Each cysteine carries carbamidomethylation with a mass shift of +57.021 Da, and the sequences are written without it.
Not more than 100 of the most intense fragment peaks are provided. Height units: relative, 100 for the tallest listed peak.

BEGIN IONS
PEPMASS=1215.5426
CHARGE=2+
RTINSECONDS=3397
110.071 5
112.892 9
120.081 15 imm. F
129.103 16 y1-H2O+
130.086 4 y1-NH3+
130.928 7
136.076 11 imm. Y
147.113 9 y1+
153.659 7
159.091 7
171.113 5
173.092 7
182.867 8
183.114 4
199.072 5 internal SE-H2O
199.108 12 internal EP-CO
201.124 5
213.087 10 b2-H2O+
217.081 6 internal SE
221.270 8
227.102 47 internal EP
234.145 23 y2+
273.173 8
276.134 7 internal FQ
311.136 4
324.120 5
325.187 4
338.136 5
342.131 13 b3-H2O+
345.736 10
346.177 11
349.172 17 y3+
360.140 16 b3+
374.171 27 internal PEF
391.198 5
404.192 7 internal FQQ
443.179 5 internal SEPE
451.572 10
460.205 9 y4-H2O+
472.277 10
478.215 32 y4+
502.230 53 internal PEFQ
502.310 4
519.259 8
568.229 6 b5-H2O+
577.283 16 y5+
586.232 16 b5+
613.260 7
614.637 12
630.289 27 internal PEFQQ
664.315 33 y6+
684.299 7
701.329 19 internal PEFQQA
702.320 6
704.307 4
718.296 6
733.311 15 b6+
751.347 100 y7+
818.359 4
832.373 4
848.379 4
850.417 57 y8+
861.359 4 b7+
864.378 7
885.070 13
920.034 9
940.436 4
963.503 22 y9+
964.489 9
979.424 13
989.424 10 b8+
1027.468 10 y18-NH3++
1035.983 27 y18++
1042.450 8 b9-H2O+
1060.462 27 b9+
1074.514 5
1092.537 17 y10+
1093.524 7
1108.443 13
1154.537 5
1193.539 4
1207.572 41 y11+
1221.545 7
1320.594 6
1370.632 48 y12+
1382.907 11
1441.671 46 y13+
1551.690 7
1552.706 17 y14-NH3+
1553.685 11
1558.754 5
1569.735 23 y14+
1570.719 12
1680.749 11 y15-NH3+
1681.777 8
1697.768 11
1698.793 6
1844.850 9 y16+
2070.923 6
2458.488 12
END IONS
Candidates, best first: {"(ac)-TSEPEFQQAYDEIVSSVEDSK": "confident"}
PTMs: acetylation on the N-terminus | Chemical formula: C104H156N24O43 | Calculated monoisotopic mass: 2429.0758 Da | Precursor error: -2.1 ppm | Explained intensity: 70% | Backbone bonds with an ion: 17 of 20 | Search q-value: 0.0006 | Taxon: Saccharomyces cerevisiae | Observed mass: 2429.071 Da | Order not fixed by the main ion series: T1-E3, P4-E5

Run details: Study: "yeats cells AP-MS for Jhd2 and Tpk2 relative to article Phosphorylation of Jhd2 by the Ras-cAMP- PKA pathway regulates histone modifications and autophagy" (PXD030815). Organism(s): Saccharomyces cerevisiae. Sample details: material: affinity-purified protein complexes from cell lysate; medium: YPD rich medium; time: grown to OD600 1.0; extract: anti-FLAG or IgG bead affinity purification, on-bead trypsin digest. The digestion used trypsin. Run on Q Exactive HF, fragmented with HCD.